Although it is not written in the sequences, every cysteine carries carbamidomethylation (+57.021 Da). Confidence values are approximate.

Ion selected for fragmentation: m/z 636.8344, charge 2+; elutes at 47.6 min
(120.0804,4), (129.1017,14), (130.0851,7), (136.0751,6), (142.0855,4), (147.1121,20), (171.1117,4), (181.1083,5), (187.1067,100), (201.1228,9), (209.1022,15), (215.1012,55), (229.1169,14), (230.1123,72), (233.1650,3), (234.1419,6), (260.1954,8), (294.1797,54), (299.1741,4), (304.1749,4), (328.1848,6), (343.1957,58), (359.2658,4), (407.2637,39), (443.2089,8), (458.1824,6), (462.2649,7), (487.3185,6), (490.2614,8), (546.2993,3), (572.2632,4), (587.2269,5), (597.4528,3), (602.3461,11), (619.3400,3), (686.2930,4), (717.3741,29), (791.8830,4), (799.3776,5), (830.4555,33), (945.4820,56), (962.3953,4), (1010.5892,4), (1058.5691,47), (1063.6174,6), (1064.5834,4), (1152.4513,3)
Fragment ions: 147.11 -> y1 | 260.20 -> y2 | 359.27 -> y3 | 487.32 -> y4 | 602.35 -> y5 | 717.37 -> y6 | 830.46 -> y7 | 945.48 -> y8 | 1058.57 -> y9 | 215.10 -> b2 | 328.18 -> b3 | 443.21 -> b4 | 129.10 -> y1-H2O | 130.09 -> y1-NH3 | 187.11 -> a2 | 201.12 -> internal LD-CO | 229.12 -> internal LD | 458.18 -> internal DDQV
Candidates, best first:
1. DVLDLDDQVLK - 0.90
Modified residues: none
Formula: C55H93N13O21
Share of listed intensity explained: 56%
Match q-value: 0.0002
From protein: glutamine--fructose-6-phosphate transaminase (isomerizing) (gfat-2, Q19699)
Location: 547-557
Observed mass: 1271.654 Da
Residues the ladder does not order: D1-V2

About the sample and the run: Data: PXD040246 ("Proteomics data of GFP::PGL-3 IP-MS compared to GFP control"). Organism(s): Caenorhabditis elegans. Recorded for this sample: material: embryos; treatment: heat stress (26 °C); extract: GFP-Trap immunoprecipitation. Peptides were generated by digestion with trypsin. Spectra were acquired by HCD fragmentation; the instrument was Orbitrap Exploris 480.